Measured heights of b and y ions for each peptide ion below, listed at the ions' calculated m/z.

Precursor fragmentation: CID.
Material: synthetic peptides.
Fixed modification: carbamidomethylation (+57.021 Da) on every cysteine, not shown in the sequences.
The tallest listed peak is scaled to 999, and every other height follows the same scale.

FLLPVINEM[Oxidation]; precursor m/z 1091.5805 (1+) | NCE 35
374.244	30	b3
409.139	55	y3
471.297	24	b4
522.223	143	y4
570.365	180	b5
621.291	9	y5
683.449	287	b6
718.344	999	y6
797.492	62	b7
831.428	328	y7
926.535	192	b8
944.512	3	y8

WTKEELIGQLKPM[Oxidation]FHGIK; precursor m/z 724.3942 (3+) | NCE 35
208.618	1	b3++
260.197	65	y2
273.140	11	b4++
288.134	53	b2
301.176	13	y5++
317.218	30	y3
337.661	22	b5++
394.203	44	b6++
416.229	48	b3
423.221	59	y7++
454.277	62	y4
479.256	47	b8++
487.268	113	y8++
543.285	123	b9++
545.272	148	b4
601.346	136	y5
636.350	406	y11++
663.874	197	b11++
692.892	896	y12++
712.401	763	b12++
749.434	196	y13++
785.919	121	b13++
787.398	144	b6
813.955	304	y14++
845.434	617	y7
859.453	135	b14++
878.477	999	y15++
900.483	224	b7
927.982	235	b15++
942.524	757	y16++
956.493	195	b16++
957.504	156	b8
973.529	145	y8
993.048	353	y17++
1013.035	397	b17++
1085.563	114	b9
1086.613	94	y9
1198.647	136	b10
1214.671	7	y10
1271.693	25	y11
1326.742	17	b11
1384.777	11	y12
1497.861	3	y13
1626.904	3	y14

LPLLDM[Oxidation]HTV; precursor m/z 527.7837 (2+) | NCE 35
211.144	107	b2
219.134	52	y2
252.118	1	y4++
324.228	142	b3
356.193	22	y3
366.173	3	y6++
418.720	60	b7++
422.715	90	y7++
437.312	100	b4
469.244	553	b8++
471.242	999	y8++
503.228	134	y4
552.339	172	b5
618.255	208	y5
699.375	23	b6
731.339	182	y6
836.433	111	b7
844.423	214	y7
937.481	4	b8
941.476	42	y8

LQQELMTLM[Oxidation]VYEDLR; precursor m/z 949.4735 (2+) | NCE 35
288.203	142	y2
370.208	38	b3
403.230	124	y3
471.223	12	y7++
499.251	92	b4
532.273	308	y4
578.289	10	y9++
612.335	181	b5
643.810	7	y10++
695.336	729	y5
700.352	23	y11++
743.376	233	b6
764.873	11	y12++
794.404	445	y6
828.902	390	y13++
844.423	167	b7
941.440	726	y7
957.507	55	b8
1054.524	535	y8
1104.543	176	b9
1155.571	999	y9
1203.611	309	b10
1286.612	799	y10
1366.675	224	b11
1399.696	302	y11
1495.717	105	b12
1528.739	148	y12
1610.744	90	b13
1656.797	142	y13
1723.828	101	b14
1784.856	1	y14

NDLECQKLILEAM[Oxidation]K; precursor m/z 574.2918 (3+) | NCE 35
183.096	5	y3++
230.077	124	b2
247.618	3	y4++
294.148	10	y2
304.160	53	y5++
343.161	144	b3
360.702	51	y6++
365.185	79	y3
417.244	99	y7++
444.698	143	b7++
472.204	85	b4
481.291	38	y8++
494.228	232	y4
501.240	335	b8++
545.320	62	y9++
557.782	492	b9++
607.312	726	y5
614.324	46	b10++
625.336	215	y10++
632.234	27	b5
678.845	49	b11++
689.857	560	y11++
714.364	50	b12++
720.396	351	y6
746.399	999	y12++
760.293	78	b6
787.881	74	b13++
803.913	156	y13++
833.480	78	y7
888.388	74	b7
961.575	1	y8
1001.472	111	b8
1114.556	26	b9
1227.640	3	b10

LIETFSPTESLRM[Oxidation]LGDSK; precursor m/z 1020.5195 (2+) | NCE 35
349.172	29	y3
356.218	32	b3
406.193	146	y4
457.266	103	b4
511.769	14	y9++
519.277	57	y5
576.290	81	y10++
604.334	47	b5
666.313	54	y6
675.340	143	y12++
691.366	50	b6
718.856	213	y13++
761.385	970	b13++
788.419	38	b7
792.390	143	y14++
817.927	133	b14++
822.414	210	y7
842.914	818	y15++
846.437	62	b15++
889.467	115	b8
903.951	200	b16++
907.435	494	y16++
935.498	176	y8
947.467	121	b17++
963.977	168	y17++
1022.530	14	y9
1105.541	40	b10
1151.573	66	y10
1218.625	45	b11
1252.620	102	y11
1349.673	995	y12
1374.726	157	b12
1436.705	576	y13
1521.762	59	b13
1583.773	117	y14
1634.846	147	b14
1684.821	55	y15
1691.867	49	b15
1806.894	999	b16
1813.864	82	y16
1893.926	34	b17

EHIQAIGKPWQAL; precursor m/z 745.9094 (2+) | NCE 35
267.109	91	b2
331.198	28	y3
375.201	5	b7++
380.193	191	b3
439.248	3	b8++
492.287	1	y9++
508.251	105	b4
517.277	29	y4
556.317	11	y10++
579.289	266	b5
612.859	39	y11++
614.330	503	y5
644.844	352	b11++
680.362	744	b12++
681.388	97	y12++
692.373	828	b6
742.425	2	y6
749.394	33	b7
799.446	999	y7
877.489	289	b8
912.530	384	y8
974.542	13	b9
983.567	315	y9
1111.626	279	y10
1160.621	70	b10
1224.710	296	y11
1288.680	17	b11
1359.717	6	b12
1361.769	1	y12

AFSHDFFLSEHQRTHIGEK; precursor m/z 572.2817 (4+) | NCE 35
167.092	2	y3++
195.111	1	y5+++
219.113	35	b2
222.106	2	b4++
276.155	5	y2
279.619	5	b5++
292.164	2	y5++
306.145	8	b3
323.514	7	y8+++
333.177	19	y3
342.687	11	y6++
353.153	5	b6++
369.200	66	y9+++
426.687	46	b7++
440.200	8	b11+++
441.225	134	y11+++
443.204	27	b4
446.261	29	y4
478.920	106	y12+++
482.886	25	b12+++
483.229	25	b8++
484.767	92	y8++
534.920	24	b13+++
553.297	232	y9++
558.231	23	b5
583.320	8	y5
614.289	38	b15+++
615.308	66	y15+++
617.818	49	y10++
651.983	51	b16+++
661.334	999	y11++
670.990	32	b17+++
684.367	210	y6
690.005	838	y17+++
705.299	91	b6
714.005	361	b18+++
717.876	365	y12++
739.027	138	y18+++
791.410	56	y13++
801.876	10	b13++
840.469	3	y7
852.367	130	b7
852.400	130	b14++
864.944	61	y14++
920.929	6	b15++
922.458	126	y15++
965.452	19	b8
977.471	2	b16++
1034.503	10	y17++
1052.484	6	b9
1181.526	10	b10
1318.585	1	b11